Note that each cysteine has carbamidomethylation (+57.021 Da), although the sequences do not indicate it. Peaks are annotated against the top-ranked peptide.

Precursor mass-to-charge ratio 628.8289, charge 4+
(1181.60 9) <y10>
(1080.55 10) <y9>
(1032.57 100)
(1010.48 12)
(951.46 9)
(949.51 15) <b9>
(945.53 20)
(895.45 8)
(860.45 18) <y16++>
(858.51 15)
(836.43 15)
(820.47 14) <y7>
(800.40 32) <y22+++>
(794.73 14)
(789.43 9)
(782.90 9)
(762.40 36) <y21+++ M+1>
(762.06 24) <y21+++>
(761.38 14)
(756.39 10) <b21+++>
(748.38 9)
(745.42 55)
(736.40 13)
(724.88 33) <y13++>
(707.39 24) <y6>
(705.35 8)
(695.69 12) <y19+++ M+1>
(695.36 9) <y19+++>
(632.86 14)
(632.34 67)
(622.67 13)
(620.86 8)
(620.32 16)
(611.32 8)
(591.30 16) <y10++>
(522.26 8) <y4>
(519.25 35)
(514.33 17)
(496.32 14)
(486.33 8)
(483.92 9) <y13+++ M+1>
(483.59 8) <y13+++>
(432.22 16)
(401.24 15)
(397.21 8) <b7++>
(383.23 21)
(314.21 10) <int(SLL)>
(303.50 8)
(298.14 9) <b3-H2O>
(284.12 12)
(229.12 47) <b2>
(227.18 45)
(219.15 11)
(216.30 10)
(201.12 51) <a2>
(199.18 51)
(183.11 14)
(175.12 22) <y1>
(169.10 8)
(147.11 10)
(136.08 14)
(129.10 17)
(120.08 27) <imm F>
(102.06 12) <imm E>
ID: LDSLLNHGVDPGLTMELGKEFAR (0.99)
PTMs: none; Chemical formula: C110H178N30O35S; Theoretical neutral mass: 2511.2792 Da; Share of listed intensity explained: 38%; Source protein: Xanthine phosphoribosyltransferase (xpt, A0ABT6TDQ7); Protein positions: 22-44; Observed mass: 2511.286 Da

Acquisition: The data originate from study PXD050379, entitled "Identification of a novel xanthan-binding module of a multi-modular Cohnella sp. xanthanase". Sampled organism(s): Cohnella sp. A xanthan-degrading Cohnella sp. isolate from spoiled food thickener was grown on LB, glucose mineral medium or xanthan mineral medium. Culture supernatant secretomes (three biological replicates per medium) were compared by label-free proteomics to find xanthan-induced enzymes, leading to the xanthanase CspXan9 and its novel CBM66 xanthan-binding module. Recorded for this sample: strain: 56 VKM B-36720; genome: JAZDQE000000000; material: culture supernatant (secretome); extract: in-gel tryptic digest. Enzyme: trypsin. Instrument: Q Exactive HF (fragmentation by HCD).